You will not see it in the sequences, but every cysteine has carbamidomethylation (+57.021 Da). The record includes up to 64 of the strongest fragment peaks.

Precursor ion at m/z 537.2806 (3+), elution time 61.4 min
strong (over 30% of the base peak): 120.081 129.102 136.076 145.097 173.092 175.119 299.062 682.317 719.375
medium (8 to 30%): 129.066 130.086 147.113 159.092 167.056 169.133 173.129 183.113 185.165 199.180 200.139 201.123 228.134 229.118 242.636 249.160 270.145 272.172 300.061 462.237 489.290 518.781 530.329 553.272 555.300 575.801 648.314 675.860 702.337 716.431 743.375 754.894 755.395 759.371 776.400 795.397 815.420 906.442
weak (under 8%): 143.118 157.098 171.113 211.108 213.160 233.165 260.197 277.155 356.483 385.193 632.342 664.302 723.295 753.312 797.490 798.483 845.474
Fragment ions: 175.119 (y1 +R), 489.290 (y4 +TGR), 776.400 (y7 +SAE), 462.237 (y8 2+ +F), 518.781 (y9 2+ +L), 575.801 (y10 2+ +N), 632.342 (y11 2+ +L), 675.860 (y12 2+ +S), 719.375 (y13 2+ +S), 754.894 (y14 2+ +A), 173.092 (b2 +TA), 759.371 (y7-NH3), 906.442 (y8-NH3), 145.097 (a2), 173.129 (internal-SL-CO), 183.113 (internal-SL-H2O), 200.139 (internal-LN-CO), 201.123 (internal-SL), 228.134 (internal-LN), 120.081 (Imm-F), 755.395 (y14 2+ isotope)
Match: TASSLNLFSAETGRR
Confidence: confident, 99%
Elemental formula: C67H112N22O24
Bond coverage: 10 of 14
Neutral mass: 1608.820 Da
Order taken from the database: S9-E11, T12-R14

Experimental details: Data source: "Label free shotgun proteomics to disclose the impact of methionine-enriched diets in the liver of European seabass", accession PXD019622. Material from Dicentrarchus labrax was analysed. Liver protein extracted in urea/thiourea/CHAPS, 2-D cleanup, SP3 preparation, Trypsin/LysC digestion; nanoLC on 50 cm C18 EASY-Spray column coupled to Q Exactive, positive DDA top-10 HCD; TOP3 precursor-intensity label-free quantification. Conditions of this sample: material: liver; time: 85 days of feeding. The protein sample was treated with trypsin for digestion. The experiment used Q Exactive as its mass spectrometer.